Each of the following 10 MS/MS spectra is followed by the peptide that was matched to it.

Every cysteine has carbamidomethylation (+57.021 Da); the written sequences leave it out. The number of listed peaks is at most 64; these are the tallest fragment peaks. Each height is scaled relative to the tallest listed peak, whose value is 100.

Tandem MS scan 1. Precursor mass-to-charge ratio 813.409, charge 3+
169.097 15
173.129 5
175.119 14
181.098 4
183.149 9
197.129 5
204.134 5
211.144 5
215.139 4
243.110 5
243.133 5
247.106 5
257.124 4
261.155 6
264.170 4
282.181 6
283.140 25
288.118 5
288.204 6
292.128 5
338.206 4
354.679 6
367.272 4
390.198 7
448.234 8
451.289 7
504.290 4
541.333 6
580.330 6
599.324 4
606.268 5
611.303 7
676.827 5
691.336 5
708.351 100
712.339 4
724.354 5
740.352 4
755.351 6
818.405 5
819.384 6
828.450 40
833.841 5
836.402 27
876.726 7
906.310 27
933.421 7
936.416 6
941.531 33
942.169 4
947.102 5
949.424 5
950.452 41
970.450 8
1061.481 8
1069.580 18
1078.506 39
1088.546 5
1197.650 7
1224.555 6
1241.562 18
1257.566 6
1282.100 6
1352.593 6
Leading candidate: KVAEITGEIQQYQNQPYCLR [0.99]
Calculated monoisotopic mass: 2437.2060 Da; Measured neutral mass: 2437.205 Da
Fragment assignments:
* 708.351 = y5
* 950.452 = y7
* 828.450 = b8
* 1078.506 = y8
* 941.531 = b9
* 836.402 = y6
* 1069.580 = b10
* 1241.562 = y9
* 175.119 = y1
* 1061.481 = y8-NH3
* 448.234 = y3
* 1197.650 = b11
* 933.421 = y7-NH3
* 611.303 = y4
* 354.679 = y5²⁺
* 1224.555 = y9-NH3
* 541.333 = b5
* 288.204 = y2
* 819.384 = y6-NH3
* 282.181 = b3-NH3
* 1352.593 = y10-NH3
* 211.144 = b2-NH3
* 197.129 = int. IT-H2O
* 292.128 = int. QY
* 243.110 = int. QN
* 288.118 = int. TGE
* 243.133 = int. EI
* 599.324 = b11²⁺
* 215.139 = int. IT
* 257.124 = int. QQ

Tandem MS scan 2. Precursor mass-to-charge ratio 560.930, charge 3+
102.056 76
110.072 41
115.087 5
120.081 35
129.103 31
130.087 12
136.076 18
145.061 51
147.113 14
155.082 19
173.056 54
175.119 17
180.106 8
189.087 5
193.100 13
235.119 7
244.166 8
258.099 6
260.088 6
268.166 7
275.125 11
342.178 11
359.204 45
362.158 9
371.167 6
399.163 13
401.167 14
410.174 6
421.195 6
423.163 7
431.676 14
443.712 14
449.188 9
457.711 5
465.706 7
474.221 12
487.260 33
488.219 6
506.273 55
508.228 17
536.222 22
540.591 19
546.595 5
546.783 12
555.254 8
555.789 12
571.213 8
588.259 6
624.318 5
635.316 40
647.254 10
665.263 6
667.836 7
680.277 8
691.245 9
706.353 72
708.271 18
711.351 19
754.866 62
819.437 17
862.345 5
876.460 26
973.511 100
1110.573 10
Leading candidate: [Carbamyl]-ESSSHHPGIAEFPSR [0.99]
Calculated monoisotopic mass: 1679.7652 Da; Taxon: Homo sapiens; Measured neutral mass: 1679.768 Da
Fragment assignments:
* 973.511 = y9
* 102.056 = imm(E)
* 706.353 = y6
* 754.866 = y14²⁺
* 506.273 = y4
* 173.056 = b1
* 145.061 = a1
* 359.204 = y3
* 110.072 = imm(H)
* 635.316 = y5
* 120.081 = imm(F)
* 487.260 = y9²⁺
* 876.460 = y8
* 711.351 = y13²⁺
* 155.082 = int. PG
* 708.271 = b6
* 819.437 = y7
* 175.119 = y1
* 431.676 = b8²⁺
* 399.163 = int. SSSH
* 546.783 = y10-H2O²⁺
* 555.789 = y10²⁺
* 342.178 = y3-NH3
* 275.125 = int. HH
* 1110.573 = y10
* 449.188 = int. SSHH
* 362.158 = int. SHH
* 680.277 = a6
* 571.213 = b5
* 180.106 = y3²⁺
* 555.254 = p-NH3³⁺
* 667.836 = y12²⁺
* 268.166 = int. PGI
* 235.119 = int. HP
* 260.088 = b2
* 488.219 = b9²⁺
* 588.259 = b11²⁺
* 862.345 = b8
* 624.318 = y11²⁺

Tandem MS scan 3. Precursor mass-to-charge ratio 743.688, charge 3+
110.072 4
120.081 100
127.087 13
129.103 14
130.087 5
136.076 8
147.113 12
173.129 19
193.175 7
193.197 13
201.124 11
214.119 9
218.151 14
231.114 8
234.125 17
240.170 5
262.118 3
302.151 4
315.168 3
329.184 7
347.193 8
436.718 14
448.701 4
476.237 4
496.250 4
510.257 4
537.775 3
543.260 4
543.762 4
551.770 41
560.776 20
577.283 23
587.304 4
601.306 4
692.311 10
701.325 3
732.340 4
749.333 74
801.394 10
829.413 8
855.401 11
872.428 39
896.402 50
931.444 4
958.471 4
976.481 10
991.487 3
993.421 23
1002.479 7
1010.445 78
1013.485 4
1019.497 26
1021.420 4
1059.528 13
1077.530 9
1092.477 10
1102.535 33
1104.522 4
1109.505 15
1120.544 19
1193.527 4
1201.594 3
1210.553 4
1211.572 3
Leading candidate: [Carbamyl]-KLYHSEAFTVNFGDTEEAK [0.99]
Calculated monoisotopic mass: 2228.0386 Da; Taxon: Homo sapiens; Measured neutral mass: 2228.042 Da
Fragment assignments:
* 120.081 = imm(F)
* 1010.445 = y9
* 749.333 = y7
* 896.402 = y8
* 551.770 = b9-H2O²⁺
* 872.428 = b7
* 1102.535 = b9-H2O
* 1019.497 = b8
* 993.421 = y9-NH3
* 577.283 = y5
* 560.776 = b9²⁺
* 1120.544 = b9
* 234.125 = int. NF-CO
* 1109.505 = y10
* 218.151 = y2
* 436.718 = b7²⁺
* 129.103 = y1-H2O
* 147.113 = y1
* 855.401 = b7-NH3
* 201.124 = y2-NH3
* 692.311 = y6
* 801.394 = b6
* 1092.477 = y10-NH3
* 214.119 = int. VN
* 136.076 = imm(Y)
* 347.193 = y3
* 329.184 = y3-H2O
* 1002.479 = b8-NH3
* 130.087 = y1-NH3
* 601.306 = b10-H2O²⁺
* 1210.553 = y11
* 1193.527 = y11-NH3
* 110.072 = imm(H)
* 476.237 = y4
* 510.257 = b8²⁺
* 448.701 = y8²⁺
* 262.118 = int. NF
* 315.168 = int. TVN
* 1201.594 = b10-H2O

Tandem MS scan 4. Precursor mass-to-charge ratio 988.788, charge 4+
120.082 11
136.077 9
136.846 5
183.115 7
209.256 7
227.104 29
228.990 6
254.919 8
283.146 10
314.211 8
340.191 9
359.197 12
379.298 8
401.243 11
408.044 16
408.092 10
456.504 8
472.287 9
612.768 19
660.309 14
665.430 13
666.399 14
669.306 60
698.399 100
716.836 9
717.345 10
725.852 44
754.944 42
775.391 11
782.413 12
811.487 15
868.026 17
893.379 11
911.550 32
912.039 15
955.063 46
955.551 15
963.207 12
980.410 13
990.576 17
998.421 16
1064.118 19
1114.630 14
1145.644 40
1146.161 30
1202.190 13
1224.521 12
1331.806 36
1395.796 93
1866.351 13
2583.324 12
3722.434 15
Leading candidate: ENNKDYFSPELLVLYFASSLIIPAIGM[Oxidation]IIYFARK [0.90]
Calculated monoisotopic mass: 3951.0896 Da; Taxon: Homo sapiens; Measured neutral mass: 3951.123 Da
Fragment assignments:
* 698.399 = y12²⁺
* 1395.796 = y12
* 669.306 = b11²⁺
* 955.063 = y17²⁺
* 725.852 = b12²⁺
* 754.944 = y13²⁺
* 1145.644 = y20²⁺
* 911.550 = y16²⁺
* 227.104 = int. PE
* 612.768 = b10²⁺
* 1064.118 = y19²⁺
* 990.576 = y18²⁺
* 868.026 = y15²⁺
* 998.421 = b8
* 811.487 = y14²⁺
* 660.309 = b11-H2O²⁺
* 1114.630 = y9
* 666.399 = y12-CH4SO²⁺
* 1202.190 = y21²⁺
* 665.430 = int. PELLVL
* 980.410 = b8-H2O
* 1224.521 = b10
* 359.197 = int. ASSL
* 401.243 = int. SSLI
* 893.379 = b7-H2O
* 775.391 = b13²⁺
* 120.082 = imm(F)
* 717.345 = b12-NH3²⁺
* 136.077 = imm(Y)
* 716.836 = b12-H2O²⁺
* 340.191 = int. PEL
* 314.211 = int. SLI

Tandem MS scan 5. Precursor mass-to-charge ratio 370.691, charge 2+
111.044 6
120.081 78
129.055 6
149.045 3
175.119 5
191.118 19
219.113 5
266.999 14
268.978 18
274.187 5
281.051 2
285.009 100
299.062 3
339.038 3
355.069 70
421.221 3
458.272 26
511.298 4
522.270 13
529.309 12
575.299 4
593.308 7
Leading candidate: FATM[Oxidation]VR [0.99]
Calculated monoisotopic mass: 739.3687 Da; Taxon: Homo sapiens; Measured neutral mass: 739.367 Da
Fragment assignments:
* 120.081 = imm(F)
* 458.272 = y4-CH4SO
* 191.118 = a2
* 522.270 = y4
* 529.309 = y5-CH4SO
* 593.308 = y5
* 219.113 = b2
* 274.187 = y2
* 175.119 = y1
* 575.299 = y5-H2O
* 421.221 = y3

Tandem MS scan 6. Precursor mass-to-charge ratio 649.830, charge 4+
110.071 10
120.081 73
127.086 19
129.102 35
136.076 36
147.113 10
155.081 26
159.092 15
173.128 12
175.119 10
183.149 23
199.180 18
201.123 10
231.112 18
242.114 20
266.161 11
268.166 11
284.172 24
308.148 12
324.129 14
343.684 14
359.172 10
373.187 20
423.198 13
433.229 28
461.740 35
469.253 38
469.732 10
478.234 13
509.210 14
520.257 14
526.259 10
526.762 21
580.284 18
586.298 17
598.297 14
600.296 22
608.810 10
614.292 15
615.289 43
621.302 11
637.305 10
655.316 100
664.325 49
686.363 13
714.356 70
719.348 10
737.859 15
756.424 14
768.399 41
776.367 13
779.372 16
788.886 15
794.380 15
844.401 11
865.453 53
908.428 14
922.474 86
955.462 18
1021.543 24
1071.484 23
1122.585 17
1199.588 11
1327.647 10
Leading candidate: YKGQ[Deamidated]HVPGSPFQFTVGPLGEGGAHK [0.98]
Calculated monoisotopic mass: 2595.2870 Da; Taxon: Homo sapiens; Measured neutral mass: 2595.291 Da
Fragment assignments:
* 655.316 = y7
* 922.474 = y10
* 120.081 = imm(F)
* 714.356 = b6
* 865.453 = y9
* 664.325 = b12²⁺
* 615.289 = b5
* 768.399 = y8
* 469.253 = y5
* 136.076 = imm(Y)
* 461.740 = y10²⁺
* 129.102 = y1-H2O
* 433.229 = y9²⁺
* 155.081 = int. PG
* 1021.543 = y11
* 284.172 = y2
* 600.296 = b11²⁺
* 526.762 = b10²⁺
* 373.187 = int. PFQ
* 242.114 = int. PGS
* 127.086 = int. PG-CO
* 955.462 = b9
* 580.284 = y6-H2O
* 1122.585 = y12
* 779.372 = b14-H2O²⁺
* 614.292 = int. PGSPFQ
* 794.380 = b7-NH3
* 737.859 = b13²⁺
* 324.129 = int. GQ[Deamidated]H
* 598.297 = y6
* 520.257 = int. PFQF
* 686.363 = a6
* 478.234 = b4
* 423.198 = int. GQ[Deamidated]HV
* 308.148 = b5²⁺
* 173.128 = int. TV-CO
* 1199.588 = b11
* 266.161 = y2-H2O
* 621.302 = int. PFQFT
* 268.166 = int. GPL
* 147.113 = y1
* 1327.647 = b12
* 637.305 = y7-H2O
* 110.071 = imm(H)
* 201.123 = int. TV

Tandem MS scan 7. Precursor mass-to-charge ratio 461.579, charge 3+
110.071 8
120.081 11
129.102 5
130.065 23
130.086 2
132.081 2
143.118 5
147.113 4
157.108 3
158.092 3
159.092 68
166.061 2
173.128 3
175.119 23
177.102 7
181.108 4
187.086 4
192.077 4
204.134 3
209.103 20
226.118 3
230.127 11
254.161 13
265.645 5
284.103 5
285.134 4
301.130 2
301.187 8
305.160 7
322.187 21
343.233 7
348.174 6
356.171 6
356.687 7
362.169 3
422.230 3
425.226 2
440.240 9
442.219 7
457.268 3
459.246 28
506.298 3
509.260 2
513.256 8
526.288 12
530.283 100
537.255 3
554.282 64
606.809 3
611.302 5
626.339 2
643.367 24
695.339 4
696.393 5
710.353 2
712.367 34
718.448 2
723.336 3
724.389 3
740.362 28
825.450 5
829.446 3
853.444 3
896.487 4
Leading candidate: RPWNWIAHFR [0.99]
Calculated monoisotopic mass: 1381.7156 Da; Taxon: Homo sapiens; Measured neutral mass: 1381.715 Da
Fragment assignments:
* 530.283 = y4
* 159.092 = imm(W)
* 554.282 = b4
* 712.367 = a5
* 459.246 = y3
* 740.362 = b5
* 643.367 = y5
* 175.119 = y1
* 322.187 = y2
* 209.103 = int. AH
* 254.161 = b2
* 526.288 = a4
* 230.127 = y3²⁺
* 120.081 = imm(F)
* 440.240 = b3
* 110.071 = imm(H)
* 513.256 = y4-NH3
* 442.219 = y3-NH3
* 305.160 = y2-NH3
* 356.171 = int. AHF
* 825.450 = a6
* 265.645 = y4²⁺
* 181.108 = int. AH-CO
* 285.134 = int. HF
* 537.255 = b4-NH3
* 158.092 = y1-NH3
* 829.446 = y6
* 157.108 = y1-H2O
* 853.444 = b6
* 422.230 = b3-H2O
* 362.169 = b5-NH3²⁺
* 723.336 = b5-NH3
* 301.130 = int. WN
* 626.339 = y5-NH3

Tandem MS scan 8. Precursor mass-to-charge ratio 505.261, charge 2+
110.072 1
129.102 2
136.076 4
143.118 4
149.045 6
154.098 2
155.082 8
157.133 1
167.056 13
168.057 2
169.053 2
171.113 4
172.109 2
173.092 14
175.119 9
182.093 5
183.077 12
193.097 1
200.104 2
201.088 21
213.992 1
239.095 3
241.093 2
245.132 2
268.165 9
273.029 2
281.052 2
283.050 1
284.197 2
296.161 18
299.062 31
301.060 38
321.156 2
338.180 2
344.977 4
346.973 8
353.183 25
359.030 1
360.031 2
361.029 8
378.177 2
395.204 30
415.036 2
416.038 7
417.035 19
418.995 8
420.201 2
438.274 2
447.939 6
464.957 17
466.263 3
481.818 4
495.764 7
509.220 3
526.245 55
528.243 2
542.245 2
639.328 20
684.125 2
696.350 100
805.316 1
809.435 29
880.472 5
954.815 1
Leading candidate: Q[Deamidated]AIGLMGYR [0.99]
Calculated monoisotopic mass: 1008.5063 Da; Taxon: Homo sapiens; Measured neutral mass: 1008.507 Da
Fragment assignments:
* 696.350 = y6
* 526.245 = y4
* 395.204 = y3
* 809.435 = y7
* 353.183 = b4-H2O
* 201.088 = b2
* 639.328 = y5
* 296.161 = b3-H2O
* 173.092 = a2
* 183.077 = b2-H2O
* 175.119 = y1
* 880.472 = y8
* 143.118 = int. IG-CO
* 171.113 = int. IG
* 136.076 = imm(Y)
* 509.220 = y4-NH3
* 466.263 = b5-H2O
* 378.177 = y3-NH3
* 284.197 = int. IGL
* 321.156 = y2-NH3
* 338.180 = y2
* 245.132 = int. LM

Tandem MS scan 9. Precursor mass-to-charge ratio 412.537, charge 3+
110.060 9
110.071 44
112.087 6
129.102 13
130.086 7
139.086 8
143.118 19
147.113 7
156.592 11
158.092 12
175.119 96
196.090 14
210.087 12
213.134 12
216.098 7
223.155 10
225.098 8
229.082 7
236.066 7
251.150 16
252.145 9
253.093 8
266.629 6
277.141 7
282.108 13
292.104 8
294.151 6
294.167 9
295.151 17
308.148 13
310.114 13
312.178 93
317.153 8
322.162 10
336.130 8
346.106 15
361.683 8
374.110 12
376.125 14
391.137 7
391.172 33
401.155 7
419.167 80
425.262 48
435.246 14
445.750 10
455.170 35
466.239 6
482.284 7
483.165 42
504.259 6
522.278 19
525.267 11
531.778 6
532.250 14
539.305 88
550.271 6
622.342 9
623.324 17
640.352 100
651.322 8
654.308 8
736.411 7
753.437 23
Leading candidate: [Acetyl]-MGDHLTNLHR [0.99]
Calculated monoisotopic mass: 1234.5877 Da; Taxon: Homo sapiens; Measured neutral mass: 1234.589 Da
Fragment assignments:
* 640.352 = y5
* 175.119 = y1
* 312.178 = y2
* 539.305 = y4
* 425.262 = y3
* 110.071 = imm(H)
* 483.165 = b4
* 455.170 = a4
* 753.437 = y6
* 522.278 = y4-NH3
* 295.151 = y2-NH3
* 623.324 = y5-NH3
* 251.150 = int. HL
* 346.106 = b3
* 310.114 = int. GDH
* 213.134 = y3²⁺
* 158.092 = y1-NH3
* 156.592 = y2²⁺
* 223.155 = int. HL-CO
* 445.750 = y7²⁺
* 622.342 = y5-H2O
* 294.167 = y2-H2O
* 253.093 = int. DH
* 225.098 = int. DH-CO
* 736.411 = y6-NH3
* 216.098 = int. TN
* 531.778 = y9²⁺
* 466.239 = int. HLTN
* 112.087 = imm(R-NH3)

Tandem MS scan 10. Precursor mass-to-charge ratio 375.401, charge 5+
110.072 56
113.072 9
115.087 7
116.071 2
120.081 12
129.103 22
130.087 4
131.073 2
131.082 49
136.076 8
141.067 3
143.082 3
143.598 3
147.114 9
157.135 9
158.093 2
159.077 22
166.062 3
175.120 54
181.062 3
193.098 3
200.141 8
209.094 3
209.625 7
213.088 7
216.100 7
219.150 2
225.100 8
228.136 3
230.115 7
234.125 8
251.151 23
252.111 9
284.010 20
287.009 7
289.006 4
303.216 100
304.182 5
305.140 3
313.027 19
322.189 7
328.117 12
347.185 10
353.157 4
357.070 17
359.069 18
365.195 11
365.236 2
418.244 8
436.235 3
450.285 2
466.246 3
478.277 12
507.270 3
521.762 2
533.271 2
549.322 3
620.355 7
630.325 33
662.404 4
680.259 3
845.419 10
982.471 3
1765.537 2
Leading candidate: ASAALHNIIHSQPDDKR [0.99]
Calculated monoisotopic mass: 1871.9602 Da; Taxon: Homo sapiens; Measured neutral mass: 1871.969 Da
Fragment assignments:
* 303.216 = y2
* 110.072 = imm(H)
* 175.120 = y1
* 131.082 = a2
* 630.325 = y5
* 251.151 = int. LH
* 159.077 = b2
* 478.277 = int. LHNI
* 328.117 = int. PDD
* 365.195 = int. LHN
* 845.419 = y7
* 252.111 = int. HN
* 225.100 = int. HS
* 418.244 = y3
* 200.141 = int. NI-CO
* 230.115 = b3
* 216.100 = int. SQ
* 322.189 = int. ALH
* 209.625 = y3²⁺
* 115.087 = int. AA-CO
* 213.088 = int. PD
* 353.157 = int. HSQ
* 228.136 = int. NI
* 436.235 = int. ALHN
* 982.471 = y8
* 141.067 = b2-H2O
* 466.246 = int. IHSQ
* 143.598 = y2-NH3²⁺
* 143.082 = int. AA
* 533.271 = y4
* 158.093 = y1-NH3

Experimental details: This sample is of Homo sapiens origin. Proteins were cut into peptides with trypsin. These are HCD spectra.